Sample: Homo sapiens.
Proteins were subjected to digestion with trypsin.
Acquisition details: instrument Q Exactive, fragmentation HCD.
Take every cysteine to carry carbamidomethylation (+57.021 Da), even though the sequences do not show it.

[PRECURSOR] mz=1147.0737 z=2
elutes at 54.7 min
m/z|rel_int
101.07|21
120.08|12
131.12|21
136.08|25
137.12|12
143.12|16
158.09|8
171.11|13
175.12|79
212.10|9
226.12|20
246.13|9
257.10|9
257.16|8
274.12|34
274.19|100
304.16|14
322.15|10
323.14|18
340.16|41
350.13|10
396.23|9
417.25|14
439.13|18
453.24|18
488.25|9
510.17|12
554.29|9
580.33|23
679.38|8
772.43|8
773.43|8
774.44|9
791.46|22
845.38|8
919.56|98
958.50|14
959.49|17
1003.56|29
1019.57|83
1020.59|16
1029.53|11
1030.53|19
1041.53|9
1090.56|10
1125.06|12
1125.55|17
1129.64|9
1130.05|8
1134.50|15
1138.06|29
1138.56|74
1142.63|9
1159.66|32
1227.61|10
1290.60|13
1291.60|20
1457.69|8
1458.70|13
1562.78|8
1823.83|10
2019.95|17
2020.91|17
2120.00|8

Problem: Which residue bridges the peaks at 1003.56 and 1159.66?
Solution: Taking the difference yields 156.10, in agreement with arginine (R), residue mass 156.10.

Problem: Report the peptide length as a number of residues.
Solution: Number of residues: 19.

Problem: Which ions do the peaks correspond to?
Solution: 175.12 (y1) | 274.19 (y2) | 679.38 (y5) | 1003.56 (y8) | 1159.66 (y9) | 580.33 (y9++) | 1041.53 (y17++) | 212.10 (b2) | 340.16 (b3) | 453.24 (b4) | 554.29 (b5) | 1134.50 (b10) | 1290.60 (b11) | 2019.95 (b17) | 158.09 (y1-NH3) | 257.16 (y2-NH3) | 774.44 (y6-H2O) | 1142.63 (y9-NH3) | 1562.78 (y13-NH3) | 322.15 (b3-H2O) | 323.14 (b3-NH3) | 1138.06 (precursor-H2O++) | 1138.56 (precursor-NH3++) | 226.12 (int. PQ) | 101.07 (immonium Q) | 120.08 (immonium F) | 136.08 (immonium Y) | 1291.60 (b11 M+1)

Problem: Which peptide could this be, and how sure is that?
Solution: NPQITCTGFDRPNLYLEVR - 99%

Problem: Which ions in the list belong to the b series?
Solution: b2, b3, b4, b5, b10, b11 and b17.